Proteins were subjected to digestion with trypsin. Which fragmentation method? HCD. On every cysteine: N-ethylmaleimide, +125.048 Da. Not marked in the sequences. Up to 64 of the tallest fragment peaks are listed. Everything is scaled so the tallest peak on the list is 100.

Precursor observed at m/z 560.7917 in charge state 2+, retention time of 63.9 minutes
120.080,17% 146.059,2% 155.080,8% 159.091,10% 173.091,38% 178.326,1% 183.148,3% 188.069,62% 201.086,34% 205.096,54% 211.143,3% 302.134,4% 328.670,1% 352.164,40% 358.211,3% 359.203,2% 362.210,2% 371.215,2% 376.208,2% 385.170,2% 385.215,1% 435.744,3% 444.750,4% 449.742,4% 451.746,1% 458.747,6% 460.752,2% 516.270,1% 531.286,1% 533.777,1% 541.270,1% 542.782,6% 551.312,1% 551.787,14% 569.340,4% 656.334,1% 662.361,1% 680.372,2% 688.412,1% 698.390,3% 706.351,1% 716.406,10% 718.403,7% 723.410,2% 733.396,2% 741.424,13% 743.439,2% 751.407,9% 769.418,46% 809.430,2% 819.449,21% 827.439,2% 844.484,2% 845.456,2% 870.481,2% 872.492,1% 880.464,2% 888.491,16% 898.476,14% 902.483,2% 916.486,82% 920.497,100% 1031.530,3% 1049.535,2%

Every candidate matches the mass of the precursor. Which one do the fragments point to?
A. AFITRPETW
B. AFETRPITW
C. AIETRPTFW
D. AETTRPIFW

AETTRPIFW, choice D. Compare the matched b and y ions: 6 for A, 6 for B, 7 for C and 15 for D.

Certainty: secure
Fragment matches:
  120.08 immonium F
  159.09 immonium W
  173.09 a2
  183.15 internal PI-CO
  201.09 b2
  205.10 y1
  211.14 internal PI
  302.13 b3
  328.67 b6 2+
  352.16 y2
  358.21 internal PIF
  359.20 internal TTR
  376.21 b7-H2O 2+
  385.17 b4-H2O
  385.22 b7 2+
  449.74 b8-H2O 2+
  451.75 y7-H2O 2+
  458.75 b8 2+
  460.75 y7 2+
  516.27 y8-H2O 2+
  541.27 b5-H2O
  551.79 prec-H2O 2+
  656.33 b6
  718.40 y5
  741.42 a7
  751.41 b7-H2O
  769.42 b7
  819.45 y6
  888.49 a8
  898.48 b8-H2O
  902.48 y7-H2O
  916.49 b8
  920.50 y7
  1031.53 y8-H2O
  1049.54 y8